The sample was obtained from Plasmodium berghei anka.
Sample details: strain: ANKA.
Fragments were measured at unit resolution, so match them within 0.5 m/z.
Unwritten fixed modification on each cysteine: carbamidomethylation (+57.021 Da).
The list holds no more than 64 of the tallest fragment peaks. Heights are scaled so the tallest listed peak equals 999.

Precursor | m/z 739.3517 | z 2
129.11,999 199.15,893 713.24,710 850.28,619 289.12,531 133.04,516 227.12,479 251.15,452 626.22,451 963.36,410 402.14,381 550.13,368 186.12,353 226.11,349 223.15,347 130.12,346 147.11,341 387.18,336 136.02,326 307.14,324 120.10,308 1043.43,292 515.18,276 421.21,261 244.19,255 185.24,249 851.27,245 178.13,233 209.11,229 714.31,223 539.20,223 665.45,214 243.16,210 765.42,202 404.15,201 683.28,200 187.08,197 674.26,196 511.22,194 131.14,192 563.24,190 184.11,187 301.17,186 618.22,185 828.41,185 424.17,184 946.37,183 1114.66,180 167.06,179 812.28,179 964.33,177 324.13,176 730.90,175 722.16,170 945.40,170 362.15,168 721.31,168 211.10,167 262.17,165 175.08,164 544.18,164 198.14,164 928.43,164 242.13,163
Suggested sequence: LLCQLHYENCK (near certain)
PTMs: only the fixed ones | Chemical formula: C63H100N18O19S2 | Calculated mass: 1476.6854 Da | Precursor mass error: +2.4 ppm | Precursor neutral mass: 1476.689 Da | Order not shown by the fragments: none
Interpreted peaks: 147.11 y1, 307.14 y2, 421.21 y3, 550.13 y4, 713.24 y5, 850.28 y6, 963.36 y7, 626.22 y9^2, 227.12 b2, 387.18 b3, 515.18 b4, 765.42 b6, 928.43 b7, 129.11 y1-H2O, 289.12 y2-H2O, 404.15 y3-NH3, 945.40 y7-H2O, 946.37 y7-NH3, 209.11 b2-H2O, 199.15 a2, 136.02 imm. Y, 714.31 y5 M+1, 851.27 y6 M+1, 964.33 y7 M+1